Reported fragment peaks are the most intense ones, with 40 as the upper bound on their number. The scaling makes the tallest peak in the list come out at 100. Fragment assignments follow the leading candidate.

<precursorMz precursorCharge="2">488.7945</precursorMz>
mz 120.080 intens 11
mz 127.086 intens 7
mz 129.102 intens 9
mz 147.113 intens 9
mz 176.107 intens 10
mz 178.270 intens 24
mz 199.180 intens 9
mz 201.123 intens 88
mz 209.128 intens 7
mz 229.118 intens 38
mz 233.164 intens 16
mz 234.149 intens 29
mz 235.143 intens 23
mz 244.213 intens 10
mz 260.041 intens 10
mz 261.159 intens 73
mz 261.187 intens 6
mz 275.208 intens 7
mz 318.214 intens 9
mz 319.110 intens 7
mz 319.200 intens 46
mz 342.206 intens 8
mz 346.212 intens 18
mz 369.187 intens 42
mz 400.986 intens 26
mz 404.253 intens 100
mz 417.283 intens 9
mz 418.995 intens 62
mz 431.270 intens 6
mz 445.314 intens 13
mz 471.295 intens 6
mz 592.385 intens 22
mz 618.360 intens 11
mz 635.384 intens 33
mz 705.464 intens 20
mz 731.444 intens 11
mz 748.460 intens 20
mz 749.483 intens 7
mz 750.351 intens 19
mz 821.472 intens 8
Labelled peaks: 120.08 imm F; 129.10 y1-18; 147.11 y1; 201.12 a2; 229.12 b2; 318.21 y2; 342.21 b3; 417.28 y3; 471.30 y4-17; 618.36 y5-17; 635.38 y5; 731.44 y6-17
Top candidate: DIIFAVK(carb)K (confidence 90%)
Modifications: carbamylation on K7
Calculated monoisotopic mass: 975.5753 Da
Matched intensity: 27%
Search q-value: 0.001
Protein: Pyruvate dehydrogenase E1 component subunit beta, mitochondrial (Pdhb, Q9D051)
Location: 348-355
Measured neutral mass: 975.574 Da
Stretches of unproven order: D1-I2, F4-A5

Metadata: Organism: Mus musculus. Sample details: material: brain; time: adult; extract: 80S ribosome (monosome) proteins. Digested with trypsin. Run on Orbitrap Fusion Lumos, fragmented with HCD.